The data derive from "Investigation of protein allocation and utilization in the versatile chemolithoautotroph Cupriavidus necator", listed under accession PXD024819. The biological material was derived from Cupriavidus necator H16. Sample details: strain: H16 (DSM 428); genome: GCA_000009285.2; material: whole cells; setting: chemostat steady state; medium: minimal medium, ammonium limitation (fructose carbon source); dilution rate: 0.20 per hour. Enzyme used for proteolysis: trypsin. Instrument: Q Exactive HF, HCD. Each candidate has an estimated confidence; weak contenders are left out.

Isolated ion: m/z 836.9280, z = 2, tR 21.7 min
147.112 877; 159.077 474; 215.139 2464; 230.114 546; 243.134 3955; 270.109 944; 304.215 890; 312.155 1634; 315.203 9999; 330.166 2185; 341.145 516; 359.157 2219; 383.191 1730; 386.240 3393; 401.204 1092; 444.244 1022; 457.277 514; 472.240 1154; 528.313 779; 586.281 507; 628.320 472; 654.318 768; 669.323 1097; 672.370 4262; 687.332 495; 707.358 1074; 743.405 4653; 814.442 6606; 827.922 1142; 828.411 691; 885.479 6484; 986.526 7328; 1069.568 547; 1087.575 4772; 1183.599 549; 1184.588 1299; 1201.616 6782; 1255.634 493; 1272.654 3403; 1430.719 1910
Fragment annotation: y1 +K = 147.112; y3 +PA = 315.203; y4 +A = 386.240; y5 +A = 457.277; y6 +A = 528.313; y8 +GS = 672.370; y9 +A = 743.405; y10 +A = 814.442; y11 +A = 885.479; y12 +T = 986.526; y13 +T = 1087.575; y14 +N = 1201.616; y15 +A = 1272.654; y17 +SA = 1430.719; b2 +IE = 243.134; b3 +S = 330.166; b4 +A = 401.204; b5 +A = 472.240; b6 +N = 586.281; b7 +T = 687.332; y13-H2O = 1069.568; y14-H2O = 1183.599; y14-NH3 = 1184.588; y15-NH3 = 1255.634; y15-NH3^2 = 628.320; y17-NH3^2 = 707.358; b3-H2O = 312.155; b4-H2O = 383.191; b7-H2O = 669.323; a2 = 215.139; a5 = 444.244; precursor-H2O^2 = 827.922; precursor-NH3^2 = 828.411; SA internal = 159.077; SAA internal = 230.114; ESAA internal = 359.157
Peptide: IESAANTTAAAGSAAAPAK (0.99)
Modifications: none
Molecular formula: C69H117N21O27
Calculated monoisotopic mass: 1671.8428 Da
Precursor error: -0.8 ppm
Share of listed intensity explained: 97%
Bond coverage: 15 of 18
Source protein: Hypothetical lipoprotein (H16_B2304, Q0JYT8)
Position in protein: 168-186
Taxon: Cupriavidus necator
Precursor neutral mass: 1671.841 Da
Order not shown by the fragments: I1-E2, G12-S13, P17-A18